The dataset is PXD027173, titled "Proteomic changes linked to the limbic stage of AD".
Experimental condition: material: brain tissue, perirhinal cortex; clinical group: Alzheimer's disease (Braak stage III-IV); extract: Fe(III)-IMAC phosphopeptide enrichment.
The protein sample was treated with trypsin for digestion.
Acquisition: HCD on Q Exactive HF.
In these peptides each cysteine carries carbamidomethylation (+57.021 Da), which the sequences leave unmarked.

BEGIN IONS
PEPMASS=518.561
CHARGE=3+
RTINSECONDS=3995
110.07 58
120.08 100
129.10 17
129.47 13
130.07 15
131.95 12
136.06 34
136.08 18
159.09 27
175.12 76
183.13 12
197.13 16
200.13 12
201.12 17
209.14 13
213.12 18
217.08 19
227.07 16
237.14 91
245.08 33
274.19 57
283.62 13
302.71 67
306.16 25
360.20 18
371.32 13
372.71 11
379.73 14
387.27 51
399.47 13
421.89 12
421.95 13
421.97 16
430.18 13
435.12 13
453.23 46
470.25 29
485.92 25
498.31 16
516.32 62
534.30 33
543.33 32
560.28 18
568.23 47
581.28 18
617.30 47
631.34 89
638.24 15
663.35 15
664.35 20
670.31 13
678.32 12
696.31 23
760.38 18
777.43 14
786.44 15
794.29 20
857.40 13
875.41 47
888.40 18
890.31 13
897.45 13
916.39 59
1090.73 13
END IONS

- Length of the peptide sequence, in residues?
  Residue count: 12.

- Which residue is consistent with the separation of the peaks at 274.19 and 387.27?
  Gap: 113.08 | Match: leucine or isoleucine (L/I) | Residue mass: 113.08

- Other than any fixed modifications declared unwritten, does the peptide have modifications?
  Yes, it bears phosphorylation on S3.

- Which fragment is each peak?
  * 175.12 = y1 +R
* 274.19 = y2 +V
* 387.27 = y3 +I
* 516.32 = y4 +E
* 631.34 = y5 +D
* 760.38 = y6 +E
* 875.41 = y7 +D
* 237.14 = b2 +HV
* 794.29 = b6
* 498.31 = y4-H2O
* 857.40 = y7-H2O
* 306.16 = b3-H3PO4
* 453.23 = b4-H3PO4
* 581.28 = b5-H3PO4
* 696.31 = b6-H3PO4
* 209.14 = a2
* 217.08 = int. DE-CO
* 227.07 = int. DE-H2O
* 245.08 = int. DE
* 110.07 = Imm-H
* 120.08 = Imm-F

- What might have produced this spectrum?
  HVS[Phospho]FQDEDEIVR
ID confidence: 99%

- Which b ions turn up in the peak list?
  b2 and b6.